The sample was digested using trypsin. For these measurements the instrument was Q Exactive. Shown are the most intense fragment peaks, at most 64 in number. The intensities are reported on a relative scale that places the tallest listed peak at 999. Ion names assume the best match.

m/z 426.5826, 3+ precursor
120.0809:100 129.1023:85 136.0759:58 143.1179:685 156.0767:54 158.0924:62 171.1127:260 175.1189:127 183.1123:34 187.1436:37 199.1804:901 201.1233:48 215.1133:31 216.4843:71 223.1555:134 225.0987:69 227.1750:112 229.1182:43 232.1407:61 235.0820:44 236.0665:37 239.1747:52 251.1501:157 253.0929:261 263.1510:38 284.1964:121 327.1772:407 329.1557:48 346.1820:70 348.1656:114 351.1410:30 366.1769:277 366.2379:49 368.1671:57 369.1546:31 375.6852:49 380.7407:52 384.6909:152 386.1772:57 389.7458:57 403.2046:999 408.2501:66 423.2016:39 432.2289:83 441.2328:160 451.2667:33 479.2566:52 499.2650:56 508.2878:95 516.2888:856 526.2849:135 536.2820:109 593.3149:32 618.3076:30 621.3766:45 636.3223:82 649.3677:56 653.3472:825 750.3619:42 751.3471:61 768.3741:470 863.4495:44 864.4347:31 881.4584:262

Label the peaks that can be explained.
175.1189 y1
232.1407 y2
346.1820 y3
403.2046 y4
516.2888 y5
653.3472 y6
327.1772 y6²⁺
768.3741 y7
384.6909 y7²⁺
881.4584 y8
441.2328 y8²⁺
526.2849 y10²⁺
227.1750 b2
284.1964 b3
158.0924 y1-NH3
215.1133 y2-NH3
329.1557 y3-NH3
386.1772 y4-NH3
499.2650 y5-NH3
636.3223 y6-NH3
750.3619 y7-H2O
751.3471 y7-NH3
375.6852 y7-H2O²⁺
863.4495 y8-H2O
864.4347 y8-NH3
432.2289 y8-H2O²⁺
199.1804 a2
143.1179 int IG-CO
171.1127 int IG
201.1233 int LD-CO
223.1555 int HL-CO
225.0987 int DH-CO
229.1182 int LD
251.1501 int HL
253.0929 int DH
366.1769 int LDH
423.2016 int DHLG

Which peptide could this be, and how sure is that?
1) IIGILDHLGNGR (0.99)

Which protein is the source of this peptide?
Nephrocystin 3-like N-terminal domain-containing protein (CC77DRAFT_972484, A0A177D8A3, Alternaria alternata), residues 1912 to 1923; the same sequence is also encoded elsewhere (other genes: 1).

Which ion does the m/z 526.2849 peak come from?
The ion y10²⁺ gives the peak at m/z 526.2849; it corresponds to the last 10 residues (GILDHLGNGR), charge 2+.